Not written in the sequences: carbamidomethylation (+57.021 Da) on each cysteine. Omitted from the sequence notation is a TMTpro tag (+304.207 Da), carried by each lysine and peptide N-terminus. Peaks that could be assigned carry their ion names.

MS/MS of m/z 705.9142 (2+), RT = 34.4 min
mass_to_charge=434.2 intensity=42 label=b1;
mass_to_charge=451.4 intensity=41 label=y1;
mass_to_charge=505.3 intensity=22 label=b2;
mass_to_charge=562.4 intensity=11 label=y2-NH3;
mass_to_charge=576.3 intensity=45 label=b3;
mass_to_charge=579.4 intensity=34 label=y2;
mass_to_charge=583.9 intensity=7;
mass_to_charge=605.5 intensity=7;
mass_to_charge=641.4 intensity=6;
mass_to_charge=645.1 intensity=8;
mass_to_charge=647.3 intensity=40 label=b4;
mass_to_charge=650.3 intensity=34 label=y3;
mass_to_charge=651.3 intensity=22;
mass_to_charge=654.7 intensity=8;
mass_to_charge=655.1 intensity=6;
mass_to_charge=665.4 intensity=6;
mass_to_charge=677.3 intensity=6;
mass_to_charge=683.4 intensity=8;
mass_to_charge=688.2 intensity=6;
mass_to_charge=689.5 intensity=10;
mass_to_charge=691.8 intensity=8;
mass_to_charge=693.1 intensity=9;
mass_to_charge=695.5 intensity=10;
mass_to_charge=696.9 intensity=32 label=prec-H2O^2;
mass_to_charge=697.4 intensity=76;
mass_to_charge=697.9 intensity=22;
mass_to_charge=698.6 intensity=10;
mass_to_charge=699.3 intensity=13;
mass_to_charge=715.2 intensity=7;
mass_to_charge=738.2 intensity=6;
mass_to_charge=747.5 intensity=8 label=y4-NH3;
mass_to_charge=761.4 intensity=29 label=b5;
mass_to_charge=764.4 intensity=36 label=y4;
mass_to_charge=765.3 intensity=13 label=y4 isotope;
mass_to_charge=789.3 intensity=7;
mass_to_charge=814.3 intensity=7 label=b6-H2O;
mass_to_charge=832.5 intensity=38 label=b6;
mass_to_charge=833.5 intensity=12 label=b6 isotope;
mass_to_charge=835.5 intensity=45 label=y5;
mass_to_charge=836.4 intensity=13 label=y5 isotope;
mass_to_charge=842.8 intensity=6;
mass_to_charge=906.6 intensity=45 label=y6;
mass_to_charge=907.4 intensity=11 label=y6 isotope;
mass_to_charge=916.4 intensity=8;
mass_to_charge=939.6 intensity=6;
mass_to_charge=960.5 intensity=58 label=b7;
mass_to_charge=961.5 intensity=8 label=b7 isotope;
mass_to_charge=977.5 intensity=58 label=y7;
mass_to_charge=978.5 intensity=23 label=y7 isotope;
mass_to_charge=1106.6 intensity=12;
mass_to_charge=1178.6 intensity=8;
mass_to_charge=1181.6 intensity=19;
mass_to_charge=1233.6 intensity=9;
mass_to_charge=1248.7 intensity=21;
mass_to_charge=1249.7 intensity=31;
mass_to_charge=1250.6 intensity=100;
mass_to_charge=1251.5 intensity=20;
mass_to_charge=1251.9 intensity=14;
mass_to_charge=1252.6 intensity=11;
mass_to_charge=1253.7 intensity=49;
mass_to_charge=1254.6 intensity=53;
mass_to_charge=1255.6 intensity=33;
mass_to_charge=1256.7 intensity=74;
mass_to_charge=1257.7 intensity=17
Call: EAAANAQK
Match probability: 99%
Alternative assignments: none
PTMs: only the fixed ones
Theoretical neutral mass: 1409.8124 Da
Cleavages seen: 7 of 7
Order not shown by the fragments: none

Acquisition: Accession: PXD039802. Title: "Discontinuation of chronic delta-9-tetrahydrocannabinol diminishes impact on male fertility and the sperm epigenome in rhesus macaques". The sample was prepared from Macaca mulatta. Sample conditions: run type: fraction series; material: seminal fluid; mixed conditions: pre-THC, moderate THC, heavy THC and post-discontinuation samples plus pooled reference. The digest was prepared with trypsin. Instrument | Orbitrap Fusion. Expect fragment mass errors of up to 0.5 m/z.